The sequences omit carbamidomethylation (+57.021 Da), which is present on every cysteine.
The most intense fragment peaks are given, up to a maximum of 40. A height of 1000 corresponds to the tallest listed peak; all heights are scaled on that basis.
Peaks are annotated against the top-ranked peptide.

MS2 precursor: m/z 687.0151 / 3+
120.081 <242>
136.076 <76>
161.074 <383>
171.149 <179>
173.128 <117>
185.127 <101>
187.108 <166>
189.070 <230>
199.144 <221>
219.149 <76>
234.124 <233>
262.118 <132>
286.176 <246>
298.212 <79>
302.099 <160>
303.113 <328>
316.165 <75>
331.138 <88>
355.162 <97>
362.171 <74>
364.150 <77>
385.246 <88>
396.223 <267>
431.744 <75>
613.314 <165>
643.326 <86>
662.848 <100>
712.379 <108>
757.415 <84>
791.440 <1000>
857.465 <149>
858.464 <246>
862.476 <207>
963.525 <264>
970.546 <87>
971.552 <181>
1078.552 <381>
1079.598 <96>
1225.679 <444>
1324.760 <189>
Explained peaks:
| m/z | ion |
|---|---|
| 791.440 | y7 |
| 161.074 | a2 |
| 1078.552 | y10 |
| 303.113 | b3 |
| 396.223 | y7++ |
| 963.525 | y9 |
| 286.176 | internal SVV |
| 120.081 | Imm-F |
| 234.124 | internal NF-CO |
| 189.070 | b2 |
| 199.144 | internal VV |
| 862.476 | y8 |
| 171.149 | internal VV-CO |
| 187.108 | internal SV |
| 613.314 | y11++ |
| 262.118 | internal NF |
| 712.379 | y13++ |
| 185.127 | y1 |
| 662.848 | y12++ |
| 385.246 | internal SVVV |
| 298.212 | y2 |
| 364.150 | internal FDT |
| 431.744 | y8++ |
| 362.171 | internal VFD |
Sequences that fit:
  GMNFSVVVFDTAPTGHTLR[Label:13C(6)15N(4)] (confidence 0.99)
Mods: a heavy SILAC label on R19
Elemental formula: C85[13C]6H141N21[15N]4O27S
Calculated monoisotopic mass: 2058.0232 Da
Precursor mass error: +0.1 ppm
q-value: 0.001

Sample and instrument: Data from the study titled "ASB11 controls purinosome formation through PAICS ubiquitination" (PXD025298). The sample was taken from Homo sapiens. Recorded for this sample: material: kidney cells; treatment: proteasome inhibitor MG132; dose: 1 mM; time: 16 hours; medium: SILAC DMEM with 10% dialyzed fetal bovine serum; extract: K-ε-GG ubiquitin remnant peptide enrichment; method: SILAC (heavy Arg10/Lys6 vs light), Orbitrap Elite; silac mix: ASB11 overexpression (heavy) vs empty vector (light). The digestion used trypsin. Fragmentation mode: HCD.